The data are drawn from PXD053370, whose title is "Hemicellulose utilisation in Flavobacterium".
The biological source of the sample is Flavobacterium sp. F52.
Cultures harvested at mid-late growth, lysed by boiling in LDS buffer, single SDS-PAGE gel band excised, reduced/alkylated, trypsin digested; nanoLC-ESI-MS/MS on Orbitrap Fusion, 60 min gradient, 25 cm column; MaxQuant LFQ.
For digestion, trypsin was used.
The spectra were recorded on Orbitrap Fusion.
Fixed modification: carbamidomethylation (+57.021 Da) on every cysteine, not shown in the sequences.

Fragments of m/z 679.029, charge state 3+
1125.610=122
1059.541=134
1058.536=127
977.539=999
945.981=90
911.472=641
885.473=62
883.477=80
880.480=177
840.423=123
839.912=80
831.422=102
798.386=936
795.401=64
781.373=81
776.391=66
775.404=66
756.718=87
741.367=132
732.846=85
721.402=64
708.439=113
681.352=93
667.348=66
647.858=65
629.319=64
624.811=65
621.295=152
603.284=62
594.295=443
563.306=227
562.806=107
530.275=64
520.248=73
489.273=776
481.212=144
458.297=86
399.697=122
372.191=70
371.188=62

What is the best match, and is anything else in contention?
- HQSQLFGLFPGDHITPLK (prob. 0.99)

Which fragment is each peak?
371.188  b6++
399.697  b7++
458.297  y4
481.212  b4
489.273  y9++
520.248  internal PGDHI
562.806  y10++
594.295  b5
621.295  internal PGDHIT
647.858  y12++
708.439  y6
721.402  y13++
732.846  b13++
741.367  b6
798.386  b7
839.912  b15++
880.480  y8
883.477  a8
885.473  y16++
911.472  b8
977.539  y9
1058.536  b9
1059.541  b9 M+1

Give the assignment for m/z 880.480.
Identity of m/z 880.480: y8 - the last 8 residues (GDHITPLK), charge 1+.